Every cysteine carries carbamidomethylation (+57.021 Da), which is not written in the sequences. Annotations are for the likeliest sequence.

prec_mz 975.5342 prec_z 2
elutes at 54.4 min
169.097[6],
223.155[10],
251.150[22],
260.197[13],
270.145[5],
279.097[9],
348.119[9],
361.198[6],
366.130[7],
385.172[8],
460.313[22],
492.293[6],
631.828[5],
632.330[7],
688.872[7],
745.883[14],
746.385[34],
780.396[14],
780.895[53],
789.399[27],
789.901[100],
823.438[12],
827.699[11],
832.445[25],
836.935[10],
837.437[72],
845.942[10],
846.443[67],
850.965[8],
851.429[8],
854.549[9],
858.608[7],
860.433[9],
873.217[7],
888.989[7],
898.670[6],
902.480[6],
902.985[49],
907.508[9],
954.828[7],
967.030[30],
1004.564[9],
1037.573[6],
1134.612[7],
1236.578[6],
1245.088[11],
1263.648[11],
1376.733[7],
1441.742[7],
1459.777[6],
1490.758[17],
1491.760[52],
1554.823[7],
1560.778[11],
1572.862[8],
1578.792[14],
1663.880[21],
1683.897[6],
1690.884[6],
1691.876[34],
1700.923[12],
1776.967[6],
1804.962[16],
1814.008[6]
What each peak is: 260.197 -> y2; 460.313 -> y4; 251.150 -> b2; 492.293 -> b4; 1004.564 -> b9; 631.828 -> b11++; 1490.758 -> b13; 745.883 -> b13++; 789.399 -> b14++; 1690.884 -> b15; 845.942 -> b15++; 902.480 -> b16++; 1441.742 -> y13-NH3; 1554.823 -> y14-NH3; 361.198 -> b3-H2O; 780.396 -> b14-H2O++; 836.935 -> b15-H2O++; 223.155 -> a2; 967.030 -> parent-NH3++; 632.330 -> b11++ isotope
First choice: HLQLAIRGDEELDSLIK, probability 0.99
Theoretical neutral mass: 1949.0582 Da
Mass error: -2.2 ppm
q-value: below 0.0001
Order not fixed by the main ion series: H1-L2, Q3-L4, A5-D9, L12-D13

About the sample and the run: Species of origin: Homo sapiens. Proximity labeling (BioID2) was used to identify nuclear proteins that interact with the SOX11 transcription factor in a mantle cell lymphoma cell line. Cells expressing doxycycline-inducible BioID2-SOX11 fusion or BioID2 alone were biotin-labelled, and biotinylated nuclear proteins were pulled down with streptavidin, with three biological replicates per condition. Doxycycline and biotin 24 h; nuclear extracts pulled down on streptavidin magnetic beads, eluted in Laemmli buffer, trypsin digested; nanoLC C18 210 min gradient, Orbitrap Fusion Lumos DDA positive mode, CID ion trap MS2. Conditions of this sample: strain: JVM2; material: nuclear protein extract; genotype: BioID2-SOX11 fusion; treatment: doxycycline 0.1 ug/mL and biotin 50 uM; time: 24 h; extract: streptavidin pull-down of biotinylated proteins. The proteins underwent trypsin digestion. Setup: Orbitrap Fusion Lumos, HCD.